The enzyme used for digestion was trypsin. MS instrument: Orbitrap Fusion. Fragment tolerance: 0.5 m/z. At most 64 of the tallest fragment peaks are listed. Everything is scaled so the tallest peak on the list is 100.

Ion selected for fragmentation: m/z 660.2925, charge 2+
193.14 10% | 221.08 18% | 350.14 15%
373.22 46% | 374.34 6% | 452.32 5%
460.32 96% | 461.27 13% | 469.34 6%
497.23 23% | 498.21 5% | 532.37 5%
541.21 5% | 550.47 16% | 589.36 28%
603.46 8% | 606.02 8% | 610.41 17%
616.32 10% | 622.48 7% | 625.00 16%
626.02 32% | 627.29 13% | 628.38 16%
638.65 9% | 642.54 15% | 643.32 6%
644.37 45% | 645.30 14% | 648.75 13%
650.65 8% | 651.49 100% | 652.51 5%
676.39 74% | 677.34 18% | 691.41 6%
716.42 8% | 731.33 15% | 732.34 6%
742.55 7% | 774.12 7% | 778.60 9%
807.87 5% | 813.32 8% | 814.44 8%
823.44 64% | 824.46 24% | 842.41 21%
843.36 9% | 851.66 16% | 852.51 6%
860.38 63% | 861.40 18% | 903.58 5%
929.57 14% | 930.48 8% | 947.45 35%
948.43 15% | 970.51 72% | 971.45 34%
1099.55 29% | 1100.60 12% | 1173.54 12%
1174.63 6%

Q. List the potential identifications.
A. GYEFFSESPEK
Confidence in the match: confident

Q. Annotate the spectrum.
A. 651.49 (parent-H2O++) | 460.32 (y4) | 676.39 (y6) | 970.51 (y8) | 823.44 (y7) | 860.38 (b7) | 373.22 (y3) | 644.37 (b5) | 947.45 (b8) | 971.45 (y8 isotope) | 1099.55 (y9) | 589.36 (y5) | 824.46 (y7 isotope) | 497.23 (b4) | 842.41 (b7-H2O) | 861.40 (b7 isotope) | 677.34 (y6 isotope) | 221.08 (b2) | 550.47 (y9++) | 350.14 (b3) | 948.43 (b8 isotope) | 731.33 (b6) | 645.30 (b5 isotope) | 461.27 (y4 isotope) | 1173.54 (b10) | 1100.60 (y9 isotope) | 193.14 (a2) | 616.32 (a5) | 843.36 (b7-H2O isotope) | 1174.63 (b10 isotope) | 469.34 (a4) | 732.34 (b6 isotope) | 374.34 (y3 isotope) | 498.21 (b4 isotope)